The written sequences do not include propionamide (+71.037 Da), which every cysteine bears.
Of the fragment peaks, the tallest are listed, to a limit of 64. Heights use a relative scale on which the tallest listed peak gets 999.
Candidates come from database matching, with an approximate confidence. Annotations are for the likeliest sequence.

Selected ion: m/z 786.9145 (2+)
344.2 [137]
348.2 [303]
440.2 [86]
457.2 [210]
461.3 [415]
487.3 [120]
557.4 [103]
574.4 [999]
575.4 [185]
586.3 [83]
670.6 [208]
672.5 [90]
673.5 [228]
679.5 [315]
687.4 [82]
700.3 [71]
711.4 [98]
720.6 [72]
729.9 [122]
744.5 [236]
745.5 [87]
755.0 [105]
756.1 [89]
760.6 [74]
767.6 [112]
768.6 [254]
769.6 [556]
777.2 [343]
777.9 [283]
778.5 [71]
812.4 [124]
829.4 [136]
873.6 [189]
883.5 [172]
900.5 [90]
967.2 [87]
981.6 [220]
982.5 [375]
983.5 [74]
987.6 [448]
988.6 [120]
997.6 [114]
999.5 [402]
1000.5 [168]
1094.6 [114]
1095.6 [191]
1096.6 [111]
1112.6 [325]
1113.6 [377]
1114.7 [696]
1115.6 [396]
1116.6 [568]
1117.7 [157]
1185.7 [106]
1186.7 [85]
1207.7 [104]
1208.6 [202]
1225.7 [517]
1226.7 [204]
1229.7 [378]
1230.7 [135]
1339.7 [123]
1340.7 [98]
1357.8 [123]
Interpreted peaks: 348.2 -> y3; 461.3 -> y4; 574.4 -> y5; 673.5 -> y6; 744.5 -> y7; 873.6 -> y8; 987.6 -> y9; 1116.6 -> y10; 1229.7 -> y11; 1357.8 -> y12; 679.5 -> y12^2; 729.9 -> y13^2; 344.2 -> b3; 457.2 -> b4; 586.3 -> b5; 700.3 -> b6; 829.4 -> b7; 900.5 -> b8; 999.5 -> b9; 1112.6 -> b10; 1225.7 -> b11; 1339.7 -> b12; 440.2 -> b4-NH3; 812.4 -> b7-NH3; 883.5 -> b8-NH3; 981.6 -> b9-H2O; 982.5 -> b9-NH3; 1094.6 -> b10-H2O; 1095.6 -> b10-NH3; 1207.7 -> b11-H2O; 1208.6 -> b11-NH3; 777.9 -> parent-H2O^2; 575.4 -> y5 M+1; 745.5 -> y7 M+1; 983.5 -> b9-NH3 M+1; 988.6 -> y9 M+1; 1000.5 -> b9 M+1; 1096.6 -> b10-NH3 M+1; 1117.7 -> y10 M+1; 1226.7 -> b11 M+1; 1230.7 -> y11 M+1
Top hit: NTQLENEAVLLNSK, probability 99%
Modifications: none
Calculated monoisotopic mass: 1571.8155 Da
Precursor error: -0.7 ppm
Matched intensity: 69%
Cleavages seen: 12 of 13
Measured neutral mass: 1571.814 Da

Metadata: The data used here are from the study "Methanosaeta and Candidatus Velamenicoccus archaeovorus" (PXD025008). The enzyme used for digestion was trypsin. Instrument and fragmentation method: LTQ Orbitrap Velos, CID. MS2 resolution: low (0.5 m/z tolerance).